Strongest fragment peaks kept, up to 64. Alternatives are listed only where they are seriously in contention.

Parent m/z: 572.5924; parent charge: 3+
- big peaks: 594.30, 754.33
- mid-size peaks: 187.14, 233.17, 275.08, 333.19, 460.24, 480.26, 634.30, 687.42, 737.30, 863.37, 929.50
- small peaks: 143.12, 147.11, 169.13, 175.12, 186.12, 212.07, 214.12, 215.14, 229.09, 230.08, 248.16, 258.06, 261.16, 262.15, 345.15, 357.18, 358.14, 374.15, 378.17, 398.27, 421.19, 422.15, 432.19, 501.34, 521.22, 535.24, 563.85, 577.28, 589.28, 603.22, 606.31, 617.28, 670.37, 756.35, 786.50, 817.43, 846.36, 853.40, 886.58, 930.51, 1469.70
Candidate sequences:
1. LFC(cam)NVNDVC(cam)NFASR	99%
Elemental formula: C72H110N22O23S2
Calculated monoisotopic mass: 1714.7556 Da
Cleavages seen: 11 of 13
Taxon: Homo sapiens
Precursor neutral mass: 1714.755 Da
Order taken from the database: L1-F2, N6-D7
Fragment annotation: 175.12 = y1, 186.12 = int NV-CO, 214.12 = int NV, 230.08 = int ND, 233.17 = a2, 261.16 = b2, 262.15 = y2, 275.08 = int C(cam)N, 333.19 = y3, 374.15 = int C(cam)NV, 421.19 = b3, 422.15 = int FC(cam)N, 480.26 = y4, 521.22 = int FC(cam)NV, 535.24 = b4, 577.28 = y5-NH3, 594.30 = y5, 606.31 = a5, 617.28 = b5-NH3, 634.30 = b5, 737.30 = y6-NH3, 754.33 = y6, 846.36 = b7-NH3, 853.40 = y7, 863.37 = b7

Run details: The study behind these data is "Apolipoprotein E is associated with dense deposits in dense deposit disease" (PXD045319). The sample is from Homo sapiens. The sample: material: laser-microdissected glomeruli (FFPE kidney biopsy); clinical group: dense deposit disease. Protease: trypsin.